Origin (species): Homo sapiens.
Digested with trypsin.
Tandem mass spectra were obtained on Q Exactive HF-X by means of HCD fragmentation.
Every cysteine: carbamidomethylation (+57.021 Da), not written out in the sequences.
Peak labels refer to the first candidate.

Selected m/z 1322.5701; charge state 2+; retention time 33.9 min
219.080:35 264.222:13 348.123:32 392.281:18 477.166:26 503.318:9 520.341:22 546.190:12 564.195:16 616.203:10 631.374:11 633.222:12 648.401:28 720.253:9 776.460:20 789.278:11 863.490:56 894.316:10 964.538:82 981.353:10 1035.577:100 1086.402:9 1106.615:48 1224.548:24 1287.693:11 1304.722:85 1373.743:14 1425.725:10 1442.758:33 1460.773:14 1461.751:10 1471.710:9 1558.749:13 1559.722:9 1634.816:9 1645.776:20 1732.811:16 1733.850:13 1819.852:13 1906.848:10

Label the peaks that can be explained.
264.222 → y2
392.281 → y3
520.341 → y4
648.401 → y5
776.460 → y6
863.490 → y7
964.538 → y8
1035.577 → y9
1106.615 → y10
1304.722 → y12
1471.710 → y13
1558.749 → y14
1645.776 → y15
1732.811 → y16
1819.852 → y17
219.080 → b2
348.123 → b3
477.166 → b4
564.195 → b5
1086.402 → b11
503.318 → y4-NH3
631.374 → y5-NH3
1287.693 → y12-NH3
1373.743 → y13-H3PO4
1460.773 → y14-H3PO4
546.190 → b5-H2O
633.222 → b6-H2O
720.253 → b7-H2O
894.316 → b9-H2O
981.353 → b10-H2O

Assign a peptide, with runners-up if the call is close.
{"M[Oxidation]AEESSSSSSSSS[Phospho]PTAATSQQQQLK[Label:2H(4)]": "very likely"}

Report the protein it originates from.
Cullin-4B (CUL4B, Q13620), residues 134 to 158.